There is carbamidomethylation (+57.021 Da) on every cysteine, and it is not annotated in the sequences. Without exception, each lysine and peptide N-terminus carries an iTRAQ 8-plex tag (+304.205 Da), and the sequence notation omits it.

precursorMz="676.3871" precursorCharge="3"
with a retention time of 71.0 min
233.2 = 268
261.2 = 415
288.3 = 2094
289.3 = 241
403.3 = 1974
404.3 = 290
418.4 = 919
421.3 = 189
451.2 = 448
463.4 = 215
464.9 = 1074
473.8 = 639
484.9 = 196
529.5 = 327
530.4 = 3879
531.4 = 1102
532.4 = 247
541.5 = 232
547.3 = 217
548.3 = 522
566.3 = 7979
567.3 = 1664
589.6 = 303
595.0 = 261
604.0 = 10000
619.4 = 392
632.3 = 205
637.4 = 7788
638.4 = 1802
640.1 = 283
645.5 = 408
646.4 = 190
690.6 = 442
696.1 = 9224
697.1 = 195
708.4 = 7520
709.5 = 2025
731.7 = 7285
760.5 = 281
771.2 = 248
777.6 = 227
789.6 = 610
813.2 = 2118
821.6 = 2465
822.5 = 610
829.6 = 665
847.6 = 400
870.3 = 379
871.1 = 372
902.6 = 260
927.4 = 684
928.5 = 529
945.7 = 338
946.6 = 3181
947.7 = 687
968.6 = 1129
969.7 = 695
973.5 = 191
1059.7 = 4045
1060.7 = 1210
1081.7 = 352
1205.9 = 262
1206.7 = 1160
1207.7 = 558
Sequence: LLNDSVLFLAAYDLR
Certainty: 0.99
Lower-ranked matches: none in contention
Modified residues: only the fixed ones
Formula: C87[13C]7H151N22[15N]O26
Monoisotopic mass: 2026.1406 Da
Cleavages seen: 12 of 14
Stretches of unproven order: L2-N3, L14-R15
Interpreted peaks:
mz,ion
288.3,y2
403.3,y3
566.3,y4
637.4,y5
708.4,y6
821.6,y7
968.6,y8
1081.7,y9
541.5,y9 2+
418.4,b1
645.5,b3
760.5,b4
847.6,b5
946.6,b6
1059.7,b7
530.4,b7 2+
1206.7,b8
604.0,b8 2+
696.1,b10 2+
731.7,b11 2+
813.2,b12 2+
548.3,y4-H2O
619.4,y5-H2O
829.6,b5-H2O
595.0,b8-H2O 2+
404.3,y3 isotope
567.3,y4 isotope
638.4,y5 isotope
646.4,b3 isotope
709.5,y6 isotope
822.5,y7 isotope
947.7,b6 isotope
969.7,y8 isotope
1060.7,b7 isotope
1207.7,b8 isotope

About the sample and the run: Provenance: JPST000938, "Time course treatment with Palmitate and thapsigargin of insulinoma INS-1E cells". The analysed material came from Rattus rattus. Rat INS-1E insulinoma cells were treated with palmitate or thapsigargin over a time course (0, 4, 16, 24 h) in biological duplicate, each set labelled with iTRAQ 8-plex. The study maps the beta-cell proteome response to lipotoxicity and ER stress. The sample: material: INS-1E insulinoma cells; strain: INS-1E. Cleaved with trypsin. Mass spectrometer: LTQ Orbitrap Velos. Fragmentation method: CID. Expect fragment mass errors of up to 0.5 m/z.